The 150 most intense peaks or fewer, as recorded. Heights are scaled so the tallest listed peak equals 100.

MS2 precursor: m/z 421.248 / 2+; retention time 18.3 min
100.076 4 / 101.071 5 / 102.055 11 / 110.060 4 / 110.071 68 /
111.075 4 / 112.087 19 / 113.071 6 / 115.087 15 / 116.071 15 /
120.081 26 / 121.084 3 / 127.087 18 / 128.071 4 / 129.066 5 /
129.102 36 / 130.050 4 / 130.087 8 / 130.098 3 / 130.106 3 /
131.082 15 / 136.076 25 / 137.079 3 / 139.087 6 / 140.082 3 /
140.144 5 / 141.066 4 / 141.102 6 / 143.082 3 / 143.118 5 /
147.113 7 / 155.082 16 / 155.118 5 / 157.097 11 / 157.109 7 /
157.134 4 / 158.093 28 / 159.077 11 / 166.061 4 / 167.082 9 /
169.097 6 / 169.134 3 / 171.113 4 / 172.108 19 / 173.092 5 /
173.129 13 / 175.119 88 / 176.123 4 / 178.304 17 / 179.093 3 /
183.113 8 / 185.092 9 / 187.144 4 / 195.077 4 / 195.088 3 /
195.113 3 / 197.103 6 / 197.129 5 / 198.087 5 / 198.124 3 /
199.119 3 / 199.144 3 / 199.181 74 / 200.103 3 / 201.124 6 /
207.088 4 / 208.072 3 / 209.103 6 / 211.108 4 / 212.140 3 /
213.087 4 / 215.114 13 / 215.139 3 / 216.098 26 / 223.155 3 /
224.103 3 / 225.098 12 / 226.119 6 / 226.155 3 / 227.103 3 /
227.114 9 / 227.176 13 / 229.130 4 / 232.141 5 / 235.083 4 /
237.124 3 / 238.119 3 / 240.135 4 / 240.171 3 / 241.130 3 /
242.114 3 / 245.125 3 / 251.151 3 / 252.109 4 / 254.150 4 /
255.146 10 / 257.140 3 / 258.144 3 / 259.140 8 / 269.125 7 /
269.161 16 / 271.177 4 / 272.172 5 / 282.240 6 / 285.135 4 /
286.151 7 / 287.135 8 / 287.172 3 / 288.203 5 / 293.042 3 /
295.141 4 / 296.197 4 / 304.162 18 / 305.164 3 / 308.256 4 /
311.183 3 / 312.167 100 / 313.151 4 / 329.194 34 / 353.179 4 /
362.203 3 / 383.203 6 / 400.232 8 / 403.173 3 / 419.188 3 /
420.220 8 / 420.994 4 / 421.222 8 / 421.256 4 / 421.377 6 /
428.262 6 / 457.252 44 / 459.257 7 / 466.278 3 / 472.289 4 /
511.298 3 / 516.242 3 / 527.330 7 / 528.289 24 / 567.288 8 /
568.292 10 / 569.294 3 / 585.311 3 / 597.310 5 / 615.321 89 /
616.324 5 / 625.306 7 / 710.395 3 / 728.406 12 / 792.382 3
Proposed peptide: LLSAGAPGR
Estimated probability: 0.99
Calculated mass: 840.4818 Da; Bonds covered: 8 of 8; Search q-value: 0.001; From protein: Condensation domain-containing protein (O3P69_001939, A0AAW0V1J0); Protein's organism: Scylla paramamosain; Residues the ladder does not order: none
Annotated peaks: 101.071 [internal AG-28] | 112.087 [imm R-17] | 127.087 [internal PG-28] | 129.066 [internal AG] | 131.082 [internal SA-28] | 141.066 [internal SA-18] | 141.102 [internal AP-28] | 155.082 [internal PG] | 157.109 [y1-18] | 158.093 [y1-17] | 159.077 [internal SA] | 169.097 [internal AP] | 173.129 [internal LS-28] | 175.119 [y1] | 176.123 [y1 M+1] | 183.113 [internal LS-18] | 198.087 [internal SAG-18] | 199.181 [a2] | 200.103 [internal AGA] | 201.124 [internal LS] | 215.114 [y2-17] | 216.098 [internal SAG] | 226.119 [internal GAP] | 227.176 [b2] | 229.130 [y5^2] | 232.141 [y2] | 287.135 [internal SAGA] | 296.197 [b3-18] | 311.183 [y3-18] | 312.167 [y3-17] | 329.194 [y3] | 383.203 [y4-17] | 400.232 [y4] | 457.252 [y5] | 528.289 [y6] | 597.310 [y7-18] | 615.321 [y7] | 616.324 [y7 M+1] | 710.395 [y8-18] | 728.406 [y8]

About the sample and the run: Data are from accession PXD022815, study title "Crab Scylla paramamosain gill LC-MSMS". The analysed material came from Scylla paramamosain. Peptides were produced with trypsin as the protease. Which instrument and fragmentation? Orbitrap Fusion Lumos and HCD.